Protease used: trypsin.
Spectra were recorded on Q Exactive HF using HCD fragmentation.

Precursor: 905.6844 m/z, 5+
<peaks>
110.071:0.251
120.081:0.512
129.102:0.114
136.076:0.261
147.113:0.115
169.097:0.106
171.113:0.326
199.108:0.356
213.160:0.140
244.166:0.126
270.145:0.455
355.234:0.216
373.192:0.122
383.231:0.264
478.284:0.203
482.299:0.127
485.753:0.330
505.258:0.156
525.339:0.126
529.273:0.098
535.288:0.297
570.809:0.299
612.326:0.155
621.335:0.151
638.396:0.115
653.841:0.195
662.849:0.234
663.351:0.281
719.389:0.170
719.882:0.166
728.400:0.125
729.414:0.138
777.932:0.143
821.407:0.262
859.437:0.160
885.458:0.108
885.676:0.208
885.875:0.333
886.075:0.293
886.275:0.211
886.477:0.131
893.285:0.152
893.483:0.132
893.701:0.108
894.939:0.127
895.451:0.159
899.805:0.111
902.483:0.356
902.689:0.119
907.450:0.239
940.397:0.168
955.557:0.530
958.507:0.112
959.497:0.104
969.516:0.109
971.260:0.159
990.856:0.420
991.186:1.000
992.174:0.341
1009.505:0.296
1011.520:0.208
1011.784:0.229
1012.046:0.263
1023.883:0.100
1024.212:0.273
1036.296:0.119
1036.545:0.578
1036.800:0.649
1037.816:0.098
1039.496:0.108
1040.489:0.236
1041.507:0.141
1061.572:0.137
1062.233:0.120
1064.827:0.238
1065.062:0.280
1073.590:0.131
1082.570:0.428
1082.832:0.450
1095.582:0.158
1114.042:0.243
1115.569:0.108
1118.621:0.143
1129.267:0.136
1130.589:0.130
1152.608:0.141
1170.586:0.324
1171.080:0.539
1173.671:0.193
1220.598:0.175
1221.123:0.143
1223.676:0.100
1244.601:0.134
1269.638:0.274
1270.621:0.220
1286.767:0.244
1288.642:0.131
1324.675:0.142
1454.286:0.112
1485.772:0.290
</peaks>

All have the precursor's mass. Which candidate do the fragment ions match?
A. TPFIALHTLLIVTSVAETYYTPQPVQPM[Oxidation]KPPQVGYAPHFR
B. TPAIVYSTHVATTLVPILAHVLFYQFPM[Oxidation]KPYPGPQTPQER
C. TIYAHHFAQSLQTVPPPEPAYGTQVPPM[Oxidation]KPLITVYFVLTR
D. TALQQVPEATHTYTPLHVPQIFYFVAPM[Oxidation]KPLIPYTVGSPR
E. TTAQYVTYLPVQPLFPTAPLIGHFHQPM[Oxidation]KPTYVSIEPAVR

B: TPAIVYSTHVATTLVPILAHVLFYQFPM[Oxidation]KPYPGPQTPQER.

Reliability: 0.99
Fragment matches: 110.071: immonium H, 120.081: immonium F, 136.076: immonium Y, 171.113: a2, 199.108: b2, 270.145: b3, 355.234: a4, 373.192: PM[Oxidation]K internal, 383.231: b4, 482.299: b5, 485.753: b9^2, 505.258: y9^2, 529.273: y4, 535.288: b10^2, 570.809: b11^2, 612.326: b12-18^2, 621.335: b12^2, 662.849: b13-18^2, 663.351: b13-18^2+i, 719.389: b14-18^2, 728.400: b14^2, 777.932: b15^2, 821.407: y14^2, 859.437: y21^3, 894.939: y15^2, 958.507: y24^3, 990.856: y25^3, 991.186: y25^3+i, 1009.505: y9, 1023.883: y26^3, 1024.212: y26^3+i, 1040.489: y17^2, 1061.572: y27^3, 1114.042: y18^2, 1152.608: y30^3, 1170.586: y19^2, 1171.080: y19^2+i, 1269.638: y11, 1288.642: y21^2, 1324.675: b13-18, 1485.772: y25^2